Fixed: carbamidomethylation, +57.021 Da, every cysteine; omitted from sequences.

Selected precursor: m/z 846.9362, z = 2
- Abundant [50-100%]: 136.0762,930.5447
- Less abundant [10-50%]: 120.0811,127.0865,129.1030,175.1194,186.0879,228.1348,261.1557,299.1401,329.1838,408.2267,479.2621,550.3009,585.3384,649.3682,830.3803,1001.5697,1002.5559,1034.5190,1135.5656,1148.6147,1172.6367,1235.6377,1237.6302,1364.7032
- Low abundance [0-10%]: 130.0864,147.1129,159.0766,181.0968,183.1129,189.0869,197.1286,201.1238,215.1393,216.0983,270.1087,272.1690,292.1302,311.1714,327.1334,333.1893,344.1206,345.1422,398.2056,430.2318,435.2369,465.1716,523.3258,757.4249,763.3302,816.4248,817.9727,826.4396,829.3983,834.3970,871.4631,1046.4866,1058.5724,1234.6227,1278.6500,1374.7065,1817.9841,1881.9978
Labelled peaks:
| m/z | ion |
|---|---|
| 147.1129 | y1 |
| 261.1557 | y3 |
| 408.2267 | y4 |
| 479.2621 | y5 |
| 550.3009 | y6 |
| 649.3682 | y7 |
| 930.5447 | y10 |
| 1001.5697 | y11 |
| 1148.6147 | y12 |
| 1364.7032 | y14 |
| 228.1348 | b3 |
| 329.1838 | b4 |
| 763.3302 | b8 |
| 129.1030 | y1-H2O |
| 130.0864 | y1-NH3 |
| 311.1714 | b4-H2O |
| 398.2056 | b5-H2O |
| 183.1129 | internal VT-H2O |
| 189.0869 | internal TS |
| 201.1238 | internal VT |
| 523.3258 | internal PALVAA |
| 120.0811 | immonium F |
Top hit: AGVTSEM[+15.9949]APALVAAFGGK
Certainty: confident
Competing matches: none found
Mods: oxidation on M7 | Monoisotopic mass: 1691.8553 Da | Mass error: +1.5 ppm | Share of listed intensity explained: 46% | Cleavages seen: 11 of 17 | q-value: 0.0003 | Order not fixed by the main ion series: A1-V3, S5-E6, P9-L11

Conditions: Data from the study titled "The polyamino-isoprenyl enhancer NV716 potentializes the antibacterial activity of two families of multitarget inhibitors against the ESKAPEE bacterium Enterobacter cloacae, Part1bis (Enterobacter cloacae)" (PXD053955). Species of origin: Enterobacter cloacae. The study tests whether the membrane-permeabilizing enhancer NV716 lets oxadiazolone (OX) and cyclipostin/cyclophostin (CyC) inhibitors act on Enterobacter cloacae. It identifies their protein targets by click-chemistry activity-based protein profiling. Cultures were treated with alkyne probes iBPyneOX or CyC32yne plus NV716, or DMSO plus NV716 as the control. Biotin-clicked proteins were enriched on streptavidin and compared by label-free quantification. Conditions of this sample: strain: ATCC 23355; material: cell lysate; extract: streptavidin enrichment of click-labelled proteins. Proteins were cut into peptides with trypsin. Spectra from Q Exactive Plus. Fragments with a clear isotope pattern were recalculated as singly charged ions.